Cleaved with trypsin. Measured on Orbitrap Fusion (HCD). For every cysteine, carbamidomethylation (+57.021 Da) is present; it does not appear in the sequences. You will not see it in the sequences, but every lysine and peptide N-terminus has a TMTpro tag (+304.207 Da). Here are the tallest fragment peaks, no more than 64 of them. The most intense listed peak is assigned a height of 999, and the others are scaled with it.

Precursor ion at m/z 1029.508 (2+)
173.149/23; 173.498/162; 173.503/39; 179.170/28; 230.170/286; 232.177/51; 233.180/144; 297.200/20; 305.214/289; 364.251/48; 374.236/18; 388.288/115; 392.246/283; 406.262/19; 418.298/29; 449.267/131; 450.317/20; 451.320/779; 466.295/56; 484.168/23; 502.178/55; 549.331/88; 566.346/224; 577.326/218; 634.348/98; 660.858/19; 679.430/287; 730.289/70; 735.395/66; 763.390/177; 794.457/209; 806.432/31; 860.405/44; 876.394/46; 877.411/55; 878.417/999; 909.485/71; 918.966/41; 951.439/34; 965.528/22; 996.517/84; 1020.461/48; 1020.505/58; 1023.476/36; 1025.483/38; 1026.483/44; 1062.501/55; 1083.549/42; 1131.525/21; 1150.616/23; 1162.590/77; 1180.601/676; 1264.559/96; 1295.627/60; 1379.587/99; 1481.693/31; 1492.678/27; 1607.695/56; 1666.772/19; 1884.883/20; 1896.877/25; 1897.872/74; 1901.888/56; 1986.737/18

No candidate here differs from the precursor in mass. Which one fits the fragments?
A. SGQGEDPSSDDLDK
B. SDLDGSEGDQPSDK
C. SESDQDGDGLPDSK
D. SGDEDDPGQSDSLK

Answer: A
Match counts for b and y ions: 22 for A, 7 for B, 4 for C and 6 for D.

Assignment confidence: high, 99%
What each peak is: 305.214 (cleaved tag), 364.251 (a1), 392.246 (b1), 449.267 (b2), 451.320 (y1), 502.178 (int PSSDD), 549.331 (a3), 566.346 (y2), 577.326 (b3), 634.348 (b4), 679.430 (y3), 735.395 (a5), 763.390 (b5), 794.457 (y4), 860.405 (b6-H2O), 878.417 (b6), 909.485 (y5), 996.517 (y6), 1020.505 (parent-H2O^2), 1062.501 (b8), 1083.549 (y7), 1131.525 (b9-H2O), 1162.590 (y8-H2O), 1180.601 (y8), 1264.559 (b10), 1295.627 (y9), 1379.587 (b11), 1481.693 (y11), 1492.678 (b12), 1607.695 (b13), 1666.772 (y13)